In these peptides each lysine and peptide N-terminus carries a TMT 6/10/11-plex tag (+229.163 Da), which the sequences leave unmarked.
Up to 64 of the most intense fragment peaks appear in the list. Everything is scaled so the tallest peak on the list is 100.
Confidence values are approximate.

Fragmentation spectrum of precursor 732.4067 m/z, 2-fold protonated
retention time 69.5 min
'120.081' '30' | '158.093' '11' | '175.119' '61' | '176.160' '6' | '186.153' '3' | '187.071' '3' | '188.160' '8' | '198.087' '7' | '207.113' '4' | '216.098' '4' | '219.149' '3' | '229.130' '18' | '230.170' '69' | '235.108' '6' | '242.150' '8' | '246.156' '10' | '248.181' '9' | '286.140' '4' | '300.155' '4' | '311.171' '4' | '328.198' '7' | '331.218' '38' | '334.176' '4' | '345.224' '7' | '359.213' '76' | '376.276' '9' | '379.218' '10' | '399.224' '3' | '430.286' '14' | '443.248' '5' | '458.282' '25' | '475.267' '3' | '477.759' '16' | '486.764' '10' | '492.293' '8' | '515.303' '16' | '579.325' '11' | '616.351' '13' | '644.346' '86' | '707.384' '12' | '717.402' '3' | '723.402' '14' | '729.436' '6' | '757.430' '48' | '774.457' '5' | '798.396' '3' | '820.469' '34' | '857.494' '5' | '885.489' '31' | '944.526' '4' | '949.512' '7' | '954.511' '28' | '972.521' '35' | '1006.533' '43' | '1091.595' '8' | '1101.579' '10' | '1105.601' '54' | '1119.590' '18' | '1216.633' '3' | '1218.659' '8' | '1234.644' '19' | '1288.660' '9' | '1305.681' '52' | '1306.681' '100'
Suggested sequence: EVGELQSFVAR (high)
PTMs: only the fixed ones
Formula: C62[13C]4H107N16[15N]O20
Cleavages seen: 10 of 10
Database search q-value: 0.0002
Protein: Replication protein A 70 kDa DNA-binding subunit (RPA1, Q24492)
Position in protein: 309-319
Protein's organism: Drosophila melanogaster
Identified fragments: 120.08 F immonium; 158.09 y1-17; 175.12 y1; 187.07 int. GE; 198.09 int. QS-18; 207.11 int. SF-28; 216.10 int. QS; 229.13 y2-17; 230.17 intact tag; 235.11 int. SF; 242.15 int. LQ; 246.16 y2; 286.14 int. VGE; 300.16 int. GEL; 328.20 y3-17; 331.22 a1; 334.18 int. SFV; 345.22 y3; 359.21 b1; 399.22 int. VGEL; 430.29 a2; 458.28 b2; 492.29 y4; 515.30 b3; 579.33 y5; 616.35 a4; 644.35 b4; 707.38 y6; 723.40 prec-18^2; 729.44 a5; 757.43 b5; 820.47 y7; 857.49 a6; 885.49 b6; 944.53 a7; 949.51 y8; 954.51 b7-18; 972.52 b7; 1006.53 y9; 1091.60 a8; 1101.58 b8-18; 1105.60 y10; 1119.59 b8; 1218.66 b9

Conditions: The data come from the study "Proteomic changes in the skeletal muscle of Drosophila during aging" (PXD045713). The analysed material came from Drosophila melanogaster. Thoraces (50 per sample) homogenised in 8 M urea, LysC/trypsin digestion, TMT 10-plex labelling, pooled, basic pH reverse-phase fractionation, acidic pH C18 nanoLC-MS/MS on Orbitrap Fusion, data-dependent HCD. The sample: run type: fraction series; strain: w1118; material: thorax (skeletal muscle), male; mixed conditions: age 1 week and 8 weeks; fraction: 14. Enzymatic digestion was performed using trypsin. Spectra were recorded on Orbitrap Fusion using HCD fragmentation.